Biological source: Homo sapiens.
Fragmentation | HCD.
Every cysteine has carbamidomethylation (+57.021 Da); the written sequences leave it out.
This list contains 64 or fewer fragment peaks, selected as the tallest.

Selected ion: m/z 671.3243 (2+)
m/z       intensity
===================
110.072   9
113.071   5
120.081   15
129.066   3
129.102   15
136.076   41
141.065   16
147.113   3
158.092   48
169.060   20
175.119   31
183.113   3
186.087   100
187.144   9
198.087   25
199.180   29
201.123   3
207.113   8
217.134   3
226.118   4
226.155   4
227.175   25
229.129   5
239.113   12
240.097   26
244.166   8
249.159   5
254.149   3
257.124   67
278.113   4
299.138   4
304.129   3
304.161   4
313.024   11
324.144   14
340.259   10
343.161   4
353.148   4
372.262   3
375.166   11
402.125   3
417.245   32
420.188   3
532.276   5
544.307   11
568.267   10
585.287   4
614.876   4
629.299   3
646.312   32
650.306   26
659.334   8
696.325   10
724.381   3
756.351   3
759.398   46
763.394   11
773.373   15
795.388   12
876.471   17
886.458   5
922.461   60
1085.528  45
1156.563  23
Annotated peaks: imm. Y = 136.076 | a2 = 158.092 | b2-NH3 = 169.060 | y1 = 175.119 | b2 = 186.087 | a3 = 229.129 | b3-H2O = 239.113 | b3-NH3 = 240.097 | b3 = 257.124 | y2 = 304.161 | internal-LND = 343.161 | y3 = 417.245 | b4 = 420.188 | y4 = 532.276 | y5 = 646.312 | y6 = 759.398 | y7 = 922.461 | y8 = 1085.528 | y9 = 1156.563
Possible peptides: {"NAAYYLNDLER": "99%"}
Mods: none | Molecular formula: C59H88N16O20 | Calculated monoisotopic mass: 1340.6361 Da | Precursor mass error: -1.5 ppm | Protein's organism: Homo sapiens | Precursor neutral mass: 1340.634 Da | Order not fixed by the main ion series: N1-A2